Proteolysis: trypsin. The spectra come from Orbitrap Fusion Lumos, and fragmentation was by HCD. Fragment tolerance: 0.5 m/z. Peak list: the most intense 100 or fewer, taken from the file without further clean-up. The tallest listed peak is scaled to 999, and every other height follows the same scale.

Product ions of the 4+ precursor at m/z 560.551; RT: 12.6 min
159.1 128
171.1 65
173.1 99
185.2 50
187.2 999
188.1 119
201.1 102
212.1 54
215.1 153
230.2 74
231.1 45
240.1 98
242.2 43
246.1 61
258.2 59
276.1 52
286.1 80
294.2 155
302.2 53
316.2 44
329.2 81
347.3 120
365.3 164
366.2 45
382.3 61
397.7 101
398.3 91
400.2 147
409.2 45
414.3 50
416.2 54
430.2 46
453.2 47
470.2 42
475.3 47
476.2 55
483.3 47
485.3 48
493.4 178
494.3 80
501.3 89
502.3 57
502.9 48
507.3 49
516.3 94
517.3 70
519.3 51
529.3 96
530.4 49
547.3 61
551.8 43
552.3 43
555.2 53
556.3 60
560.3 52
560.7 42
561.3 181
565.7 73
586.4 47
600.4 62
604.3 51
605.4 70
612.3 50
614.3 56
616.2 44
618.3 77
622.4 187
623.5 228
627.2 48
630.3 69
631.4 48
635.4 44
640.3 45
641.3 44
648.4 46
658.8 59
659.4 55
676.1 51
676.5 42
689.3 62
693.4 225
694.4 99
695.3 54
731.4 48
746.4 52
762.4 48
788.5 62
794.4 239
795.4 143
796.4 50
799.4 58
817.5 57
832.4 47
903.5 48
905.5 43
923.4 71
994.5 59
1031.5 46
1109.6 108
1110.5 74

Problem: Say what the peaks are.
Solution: 187.2 (a2), 201.1 (b4(2+)), 215.1 (b2), 294.2 (y2), 347.3 (y6(2+)), 365.3 (y3), 382.3 (b4-18), 397.7 (y7(2+) or y11-18(3+)), 400.2 (b4), 475.3 (y4-18), 493.4 (y4), 494.3 (y4 isotope), 501.3 (a5), 516.3 (b10(2+)), 529.3 (b5), 612.3 (b6-18), 622.4 (y5), 623.5 (b12(2+)), 630.3 (b6), 640.3 (y12(2+)), 693.4 (y6), 694.4 (y6 isotope), 731.4 (b7), 794.4 (y7), 795.4 (y7 isotope), 832.4 (b8), 905.5 (y8-18), 923.4 (y8), 994.5 (y9), 1031.5 (b10), 1109.6 (y10), 1110.5 (y10 isotope)

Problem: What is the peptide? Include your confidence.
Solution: TLKGETTTKAVDAETAEKAFK
Conf.: secure, 99%

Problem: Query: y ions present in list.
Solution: y2, y3, y4, y5, y6, y7, y8, y9, y10 and y12.

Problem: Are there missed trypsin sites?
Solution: The count is 3, after K3, K9 and K18.

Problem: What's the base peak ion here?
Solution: The peak at m/z 187.2 comes from a2, that is, the first 2 residues (TL), charge 1+, minus CO.